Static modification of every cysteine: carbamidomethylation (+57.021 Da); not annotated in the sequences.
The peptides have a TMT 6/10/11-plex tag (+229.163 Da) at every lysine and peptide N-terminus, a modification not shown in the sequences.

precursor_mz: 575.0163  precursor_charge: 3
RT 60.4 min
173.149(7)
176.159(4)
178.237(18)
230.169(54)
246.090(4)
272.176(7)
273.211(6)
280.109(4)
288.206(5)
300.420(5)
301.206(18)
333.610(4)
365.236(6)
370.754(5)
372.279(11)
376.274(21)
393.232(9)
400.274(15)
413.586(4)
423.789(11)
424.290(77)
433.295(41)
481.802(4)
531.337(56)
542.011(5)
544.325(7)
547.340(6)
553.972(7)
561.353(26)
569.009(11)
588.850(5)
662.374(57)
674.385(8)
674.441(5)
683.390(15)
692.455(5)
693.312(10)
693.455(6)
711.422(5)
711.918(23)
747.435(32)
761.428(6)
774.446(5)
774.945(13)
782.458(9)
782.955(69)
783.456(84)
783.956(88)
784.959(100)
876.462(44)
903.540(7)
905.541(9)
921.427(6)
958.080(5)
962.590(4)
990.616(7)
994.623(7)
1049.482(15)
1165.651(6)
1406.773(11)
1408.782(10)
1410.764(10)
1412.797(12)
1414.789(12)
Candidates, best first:
  AVFDVDNKK (prob. 99%)
Modifications: only the fixed ones
Formula: C70[13C]12H134N15[15N]3O21
Precursor error: -0.8 ppm
Matched intensity: 36%
Organism: Felis catus
Order taken from the database: N7-K8
Peak assignments: 230.169 is intact tag, 273.211 is a1, 301.206 is b1, 372.279 is a2, 376.274 is y1, 400.274 is b2, 424.290 is y3^2, 481.802 is y4^2, 531.337 is y5^2, 547.340 is b3, 569.009 is precursor-H2O^3, 588.850 is y6^2, 662.374 is b4, 674.385 is b8^2, 711.918 is y8^2, 876.462 is b6, 962.590 is y4

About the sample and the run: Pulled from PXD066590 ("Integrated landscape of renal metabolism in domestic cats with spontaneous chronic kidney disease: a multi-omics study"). The sample analysed here came from Felis catus. Sample conditions: material: kidney cortex. The digestion used trypsin. Instrument | Orbitrap Fusion Lumos.